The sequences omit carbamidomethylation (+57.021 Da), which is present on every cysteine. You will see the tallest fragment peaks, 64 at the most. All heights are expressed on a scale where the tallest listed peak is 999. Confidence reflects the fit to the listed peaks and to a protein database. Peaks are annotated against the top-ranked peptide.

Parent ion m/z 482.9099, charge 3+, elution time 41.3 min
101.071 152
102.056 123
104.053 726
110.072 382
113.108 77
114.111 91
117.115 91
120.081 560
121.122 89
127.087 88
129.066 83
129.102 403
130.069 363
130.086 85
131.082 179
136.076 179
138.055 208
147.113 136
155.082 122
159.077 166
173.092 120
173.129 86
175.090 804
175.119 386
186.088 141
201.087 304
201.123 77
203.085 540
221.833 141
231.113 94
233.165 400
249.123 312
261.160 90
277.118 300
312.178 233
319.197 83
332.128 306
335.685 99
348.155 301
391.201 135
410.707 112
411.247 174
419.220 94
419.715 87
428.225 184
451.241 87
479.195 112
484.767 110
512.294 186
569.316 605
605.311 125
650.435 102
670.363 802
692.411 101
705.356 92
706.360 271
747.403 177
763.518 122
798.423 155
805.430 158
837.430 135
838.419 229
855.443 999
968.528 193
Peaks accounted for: 101.071 = immonium Q, 102.056 = immonium E, 104.053 = immonium M, 110.072 = immonium H, 120.081 = immonium F, 131.082 = int TG-CO, 159.077 = int TG, 173.092 = int AE-CO, 173.129 = int TV-CO, 175.090 = a2, 175.119 = y1, 186.088 = int GQ, 201.087 = int AE, 201.123 = int TV, 203.085 = b2, 233.165 = int FI-CO, 249.123 = int EF-CO, 261.160 = int FI, 277.118 = int EF, 312.178 = y2, 332.128 = b3, 335.685 = y6^2, 348.155 = int AEF, 391.201 = y7-NH3^2, 411.247 = y3, 419.220 = y8-H2O^2, 419.715 = y8-NH3^2, 428.225 = y8^2, 479.195 = b4, 484.767 = y9^2, 512.294 = y4, 569.316 = y5, 670.363 = y6, 798.423 = y7, 837.430 = y8-H2O, 838.419 = y8-NH3, 855.443 = y8, 968.528 = y9
First choice: MAEFIGQTGTVHR (confidence 0.99)
Modifications: none
Formula: C62H99N19O19S
Monoisotopic mass: 1445.7085 Da
Error: -0.5 ppm
Intensity explained: 75%
Cleavages seen: 11 of 12
From protein: E3 ubiquitin-protein ligase MIB2 (MIB2, Q96AX9)
Residues: 286-298
Taxon: Homo sapiens
Precursor neutral mass: 1445.708 Da

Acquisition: Species: Homo sapiens. Experimental condition: material: kidney tissue; method: LC-MS/MS, Q Exactive HF. Cleavage enzyme: trypsin. Frag. method: HCD.